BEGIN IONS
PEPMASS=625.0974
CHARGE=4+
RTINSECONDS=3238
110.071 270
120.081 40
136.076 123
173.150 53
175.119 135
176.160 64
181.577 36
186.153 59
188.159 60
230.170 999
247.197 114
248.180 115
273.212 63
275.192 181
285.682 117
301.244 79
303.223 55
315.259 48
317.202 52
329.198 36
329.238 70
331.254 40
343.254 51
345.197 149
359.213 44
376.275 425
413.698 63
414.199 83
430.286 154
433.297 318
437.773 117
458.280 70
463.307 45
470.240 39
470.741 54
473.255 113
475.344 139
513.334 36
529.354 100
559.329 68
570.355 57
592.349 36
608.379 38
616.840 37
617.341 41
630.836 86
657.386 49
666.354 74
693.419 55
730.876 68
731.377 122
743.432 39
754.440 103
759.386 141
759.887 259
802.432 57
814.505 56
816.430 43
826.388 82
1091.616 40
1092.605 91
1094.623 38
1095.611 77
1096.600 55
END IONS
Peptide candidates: {"(tmt)-ESAK(tmt)PC(cam)EAEGILPSHGK(tmt)": "99%"}
Modifications: a TMT 6/10/11-plex tag on the N-terminus, a TMT 6/10/11-plex tag on K4, carbamidomethylation on C6 and a TMT 6/10/11-plex tag on K17
Chemical formula: C100[13C]12H184N25[15N]3O33S
Error: -0.4 ppm
Intensity explained: 48%
Protein's organism: Mus musculus
Measured neutral mass: 2496.360 Da
Residues whose order the peaks leave open: S2-K4, P5-E7
Marked peaks: 230.170 [tag ion], 376.275 [y1], 433.297 [y2], 110.071 [imm. H], 759.887 [b10 2+ 13C], 759.386 [b10 2+], 437.773 [b4 2+], 285.682 [y3 2+], 754.440 [y5], 630.836 [b7 2+], 666.354 [b8 2+], 730.876 [b9 2+], 570.355 [y3], 657.386 [y4], 359.213 [b1], 329.198 [y4 2+]

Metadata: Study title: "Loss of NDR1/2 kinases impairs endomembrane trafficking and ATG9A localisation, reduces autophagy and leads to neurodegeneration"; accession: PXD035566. Organism: Mus musculus. Experimental condition: strain: C57BL/6J background; material: hippocampus; time: postnatal day 20; extract: total proteome (phospho-enrichment flow-through), high-pH reversed-phase fraction; tmt mix: 5 control and 5 Ndr1/2 double knockout hippocampi; fraction: high-pH fraction 4. Protein digestion was performed with trypsin. Acquisition: HCD on Orbitrap Eclipse.